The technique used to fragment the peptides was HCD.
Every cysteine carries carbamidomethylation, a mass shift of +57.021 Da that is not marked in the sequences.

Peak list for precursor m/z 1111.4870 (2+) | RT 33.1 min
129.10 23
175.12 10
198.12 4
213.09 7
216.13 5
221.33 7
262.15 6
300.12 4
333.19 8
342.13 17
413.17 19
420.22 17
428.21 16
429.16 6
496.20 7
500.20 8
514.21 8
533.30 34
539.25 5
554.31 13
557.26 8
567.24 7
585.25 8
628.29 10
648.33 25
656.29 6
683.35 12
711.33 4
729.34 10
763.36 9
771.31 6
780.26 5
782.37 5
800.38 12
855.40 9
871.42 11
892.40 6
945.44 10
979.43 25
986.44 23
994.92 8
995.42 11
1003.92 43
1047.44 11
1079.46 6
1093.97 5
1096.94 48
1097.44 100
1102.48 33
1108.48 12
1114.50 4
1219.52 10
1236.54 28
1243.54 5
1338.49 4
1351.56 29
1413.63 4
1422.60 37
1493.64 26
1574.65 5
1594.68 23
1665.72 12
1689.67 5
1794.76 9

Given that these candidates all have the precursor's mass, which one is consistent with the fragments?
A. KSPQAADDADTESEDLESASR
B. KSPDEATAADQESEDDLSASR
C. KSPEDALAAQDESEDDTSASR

Candidate B. Count of matched b and y ions: 7 for A, 31 for B and 11 for C.

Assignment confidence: 0.99
Annotated peaks: 1003.92 = y(19)^2+, 1422.60 = y(13), 533.30 = y(5), 1102.48 = p-H2O^2+, 1351.56 = y(12), 1236.54 = y(11), 1493.64 = y(14), 979.43 = y(9), 648.33 = y(6), 1594.68 = y(15), 986.44 = b(10), 413.17 = internal-PDEA, 420.22 = y(4), 342.13 = internal-PDE, 428.21 = b(4), 1665.72 = y(16), 1108.48 = y(10), 800.38 = b(8), 1047.44 = y(20)^2+, 871.42 = b(9), 995.42 = y(19)-NH3^2+, 175.12 = y(1), 1219.52 = y(11)-NH3, 628.29 = b(6), 729.34 = b(7), 763.36 = y(7), 1794.76 = y(17), 557.26 = b(5), 514.21 = internal-PDEAT, 333.19 = y(3), 585.25 = internal-PDEATA, 994.92 = y(19)-H2O^2+, 213.09 = internal-PD, 262.15 = y(2), 429.16 = internal-SPDE, 892.40 = y(8), 1243.54 = b(12), 1689.67 = b(16), 539.25 = b(5)-H2O, 216.13 = b(2), 1574.65 = b(15), 782.37 = b(8)-H2O, 300.12 = internal-SPD, 711.33 = b(7)-H2O, 1114.50 = b(11), 198.12 = b(2)-H2O